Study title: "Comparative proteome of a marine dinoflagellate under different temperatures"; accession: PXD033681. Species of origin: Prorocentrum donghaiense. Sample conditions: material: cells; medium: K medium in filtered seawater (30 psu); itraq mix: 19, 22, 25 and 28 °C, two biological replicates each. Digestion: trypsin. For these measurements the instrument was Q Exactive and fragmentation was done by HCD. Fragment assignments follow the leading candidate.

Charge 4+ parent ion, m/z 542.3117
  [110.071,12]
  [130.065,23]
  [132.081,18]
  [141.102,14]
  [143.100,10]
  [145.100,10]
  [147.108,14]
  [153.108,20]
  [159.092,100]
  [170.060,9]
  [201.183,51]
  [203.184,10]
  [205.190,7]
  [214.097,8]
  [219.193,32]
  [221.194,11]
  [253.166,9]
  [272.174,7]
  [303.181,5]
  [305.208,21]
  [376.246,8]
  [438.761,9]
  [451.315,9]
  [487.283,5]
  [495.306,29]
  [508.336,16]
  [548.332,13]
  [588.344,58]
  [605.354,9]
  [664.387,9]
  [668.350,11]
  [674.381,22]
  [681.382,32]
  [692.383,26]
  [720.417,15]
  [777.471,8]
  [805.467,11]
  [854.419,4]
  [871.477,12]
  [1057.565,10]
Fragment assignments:
451.315	y1
508.336	y2
720.417	y4
438.761	y5++
495.306	y6++
588.344	y7++
681.382	y8++
548.332	b2
605.354	b3
303.181	b3++
692.383	b4
805.467	b5
674.381	b4-H2O
664.387	a4
777.471	a5
159.092	imm. W
305.208	whole tag
Possible sequences:
- K[iTRAQ8plex]DGSLWWLRPDGK[iTRAQ8plex] (confident, 99%)
Molecular formula: C86[13C]14H156N26[15N]2O25
Monoisotopic mass: 2165.2207 Da
Precursor error: -1.4 ppm
Cleavages seen: 10 of 12
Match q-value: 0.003
Measured neutral mass: 2165.218 Da
Order taken from the database: K1-D2, P10-D11